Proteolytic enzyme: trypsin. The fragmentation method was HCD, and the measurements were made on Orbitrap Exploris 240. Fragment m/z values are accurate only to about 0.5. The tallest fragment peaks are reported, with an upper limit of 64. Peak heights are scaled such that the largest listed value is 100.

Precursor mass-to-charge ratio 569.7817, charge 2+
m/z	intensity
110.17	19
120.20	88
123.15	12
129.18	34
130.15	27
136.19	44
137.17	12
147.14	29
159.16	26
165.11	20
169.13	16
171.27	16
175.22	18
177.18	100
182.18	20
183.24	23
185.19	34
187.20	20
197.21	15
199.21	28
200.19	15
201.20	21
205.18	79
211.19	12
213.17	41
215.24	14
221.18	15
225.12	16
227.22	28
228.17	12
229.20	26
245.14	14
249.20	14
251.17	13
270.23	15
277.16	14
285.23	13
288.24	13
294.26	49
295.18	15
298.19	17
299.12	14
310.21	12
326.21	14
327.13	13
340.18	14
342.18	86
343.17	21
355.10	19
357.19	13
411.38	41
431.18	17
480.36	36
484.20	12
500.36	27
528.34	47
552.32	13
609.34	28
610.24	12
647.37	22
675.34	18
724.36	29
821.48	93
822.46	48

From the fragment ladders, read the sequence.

The precursor at m/z 569.7817 with charge 2+ has a neutral mass of 1137.549 Da.

y series read C-terminus first; origin at water plus a proton (19.018):
y1 147.14: +128.12 = K/Q
y2 294.26: +147.12 = F
y3 480.36: +186.10 = W
y4 609.34: +128.98 = E
y5 724.36: +115.02 = D
y6 821.48: +97.12 = P
Gap from the last y ion to MH+: 317.08 = tentatively M + W, order unknown

Reading, N- to C-terminus: [gap 317.08]PDEWF(K/Q) (unresolved stretches are given as masses).

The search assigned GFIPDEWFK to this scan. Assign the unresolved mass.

317.08 = GFI (calculated 317.174)
Whole peptide: calculated 1137.549 Da, measured 1137.549.

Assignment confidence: 0.99
Assignments:
177.18  a2
821.48  y6
120.20  F immonium
205.18  b2
294.26  y2
822.46  y6 M+1
411.38  y6++
480.36  y3
129.18  y1-H2O
147.14  y1
724.36  y5
609.34  y4
159.16  W immonium
187.20  b2-H2O
610.24  y4 M+1